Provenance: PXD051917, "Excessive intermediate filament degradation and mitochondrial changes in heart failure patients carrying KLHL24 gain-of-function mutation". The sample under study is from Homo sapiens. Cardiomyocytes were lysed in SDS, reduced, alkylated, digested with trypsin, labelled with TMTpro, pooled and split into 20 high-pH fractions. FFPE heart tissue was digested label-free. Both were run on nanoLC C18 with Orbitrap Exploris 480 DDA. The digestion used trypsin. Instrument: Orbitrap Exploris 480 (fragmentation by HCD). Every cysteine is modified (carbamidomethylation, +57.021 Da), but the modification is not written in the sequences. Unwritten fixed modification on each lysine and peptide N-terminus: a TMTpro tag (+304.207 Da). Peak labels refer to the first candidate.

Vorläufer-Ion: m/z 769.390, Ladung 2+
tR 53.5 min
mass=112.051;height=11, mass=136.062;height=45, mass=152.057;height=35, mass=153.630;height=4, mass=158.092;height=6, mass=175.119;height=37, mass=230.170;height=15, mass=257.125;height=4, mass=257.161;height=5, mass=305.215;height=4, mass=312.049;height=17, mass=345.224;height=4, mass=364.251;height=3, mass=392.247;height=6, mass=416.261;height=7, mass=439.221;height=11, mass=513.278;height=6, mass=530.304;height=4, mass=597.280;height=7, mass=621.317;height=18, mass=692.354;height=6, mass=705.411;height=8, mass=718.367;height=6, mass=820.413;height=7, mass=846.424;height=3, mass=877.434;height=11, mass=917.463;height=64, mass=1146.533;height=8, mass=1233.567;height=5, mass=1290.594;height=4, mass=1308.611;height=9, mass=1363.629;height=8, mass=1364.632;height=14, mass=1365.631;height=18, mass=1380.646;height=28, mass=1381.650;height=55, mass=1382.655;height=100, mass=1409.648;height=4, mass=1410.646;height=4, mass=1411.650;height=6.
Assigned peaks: y1-17 (158.092); y1 (175.119); int(AQG) (257.125); y2-17 (257.161); intact tag (305.215); y3 (345.224); a1 (364.251); b1 (392.247); y4 (416.261); y5-17 (513.278); y5 (530.304); b4 (621.317); b5 (692.354); y7 (718.367); b6 (820.413); y8 (846.424); b7 (877.434); y9 (917.463); y12 (1146.533)
Peptide call: SGGDAQGMNAAVR
Match confidence: 99%
Other possibilities: none
Modified residues: only the fixed ones; Share of listed intensity explained: 34%; Bond coverage: 9 of 12; Residues the ladder does not order: G2-D4, A11-V12